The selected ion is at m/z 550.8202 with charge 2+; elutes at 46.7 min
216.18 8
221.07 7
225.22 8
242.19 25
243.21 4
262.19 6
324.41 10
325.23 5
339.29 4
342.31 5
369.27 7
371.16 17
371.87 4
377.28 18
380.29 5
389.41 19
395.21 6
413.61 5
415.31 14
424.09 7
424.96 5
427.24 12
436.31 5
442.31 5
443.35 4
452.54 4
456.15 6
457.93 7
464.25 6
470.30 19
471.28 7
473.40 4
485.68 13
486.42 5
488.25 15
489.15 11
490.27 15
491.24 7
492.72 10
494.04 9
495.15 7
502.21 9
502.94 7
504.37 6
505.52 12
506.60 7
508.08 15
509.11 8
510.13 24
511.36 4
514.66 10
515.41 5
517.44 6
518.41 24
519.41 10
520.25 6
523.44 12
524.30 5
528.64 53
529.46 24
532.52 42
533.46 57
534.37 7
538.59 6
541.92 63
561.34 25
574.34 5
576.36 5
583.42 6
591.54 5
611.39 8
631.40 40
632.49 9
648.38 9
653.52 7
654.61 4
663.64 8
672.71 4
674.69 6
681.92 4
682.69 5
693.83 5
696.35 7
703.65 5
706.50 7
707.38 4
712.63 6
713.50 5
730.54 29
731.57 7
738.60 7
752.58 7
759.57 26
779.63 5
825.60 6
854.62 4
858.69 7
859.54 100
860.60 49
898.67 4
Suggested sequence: LQEVIELTR
Chance of being right: 0.99
Intensity explained: 36% | Protein: phosphoserine transaminase (GRAN_2551, A0A4V1L5G6) | Protein positions: 88-96 | Observed mass: 1099.626 Da | Stretches of unproven order: L1-Q2, T8-R9
Marked peaks: 225.22 -> b2-NH3, 242.19 -> b2, 371.16 -> b3, 389.41 -> y3, 470.30 -> b4, 471.28 -> b4 M+1, 518.41 -> y4, 519.41 -> y4 M+1, 541.92 -> precursor-H2O²⁺, 583.42 -> b5, 631.40 -> y5, 632.49 -> y5 M+1, 730.54 -> y6, 731.57 -> y6 M+1, 825.60 -> b7, 859.54 -> y7, 860.60 -> y7 M+1

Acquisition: Material from Granulicella sp. was analysed. Sample details: strain: WH15; genome: CP042596; material: cells (cytosolic protein extract); time: day 4 of growth; medium: PSYL5 medium. enzyme=trypsin. These are CID spectra acquired on LTQ Orbitrap Velos. Expect fragment mass errors of up to 0.5 m/z.